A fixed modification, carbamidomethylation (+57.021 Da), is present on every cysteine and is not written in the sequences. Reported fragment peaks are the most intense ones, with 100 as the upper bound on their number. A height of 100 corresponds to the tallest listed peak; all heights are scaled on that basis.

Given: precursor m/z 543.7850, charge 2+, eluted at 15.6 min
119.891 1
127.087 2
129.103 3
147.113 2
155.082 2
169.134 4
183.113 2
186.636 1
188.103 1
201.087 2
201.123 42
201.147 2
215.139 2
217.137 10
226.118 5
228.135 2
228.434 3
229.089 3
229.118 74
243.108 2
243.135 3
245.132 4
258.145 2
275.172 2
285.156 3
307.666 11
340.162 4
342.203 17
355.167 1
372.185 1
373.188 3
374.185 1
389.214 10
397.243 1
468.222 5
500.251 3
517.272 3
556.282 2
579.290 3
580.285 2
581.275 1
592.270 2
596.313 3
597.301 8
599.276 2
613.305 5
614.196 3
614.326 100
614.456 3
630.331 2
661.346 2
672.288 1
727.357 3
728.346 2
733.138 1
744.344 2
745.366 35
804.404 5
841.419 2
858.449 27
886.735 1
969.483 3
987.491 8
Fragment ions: y1 +K (147.113), y2 +Q (275.172), y3 +N (389.214), y4 +Q (517.272), y5 +P (614.326), y5^2 (307.666), y6 +M (745.366), y6^2 (373.188), y7 +I (858.449), y8 +E (987.491), b2 +VE (229.118), b3 +I (342.203), y1-18 (129.103), y2-17 (258.145), y3-17 (372.185), y4-17 (500.251), y5-17 (597.301), y6-17 (728.346), y7-17 (841.419), y8-18 (969.483), a2 (201.123), internal EI-28 (215.139), internal IM-28 (217.137), internal PQ (226.118), internal QN (243.108), internal EI (243.135), internal IM (245.132), internal PQN (340.162), internal PQNQ (468.222)
Possible sequences:
- VEIMPQNQK (confident, 99%)
Formula: C46H79N13O15S; Calculated monoisotopic mass: 1085.5539 Da; Mass error: +1.4 ppm; Explained intensity: 84%; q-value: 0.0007; Precursor neutral mass: 1085.555 Da; Peptide ends: one end was not made by the enzyme

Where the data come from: Species of origin: Rattus norvegicus. Sample conditions: material: decellularized polycaprolactone fiber reinforced biotube. Peptides were produced with trypsin as the protease. Fragmentation by HCD; spectra measured on Orbitrap Fusion.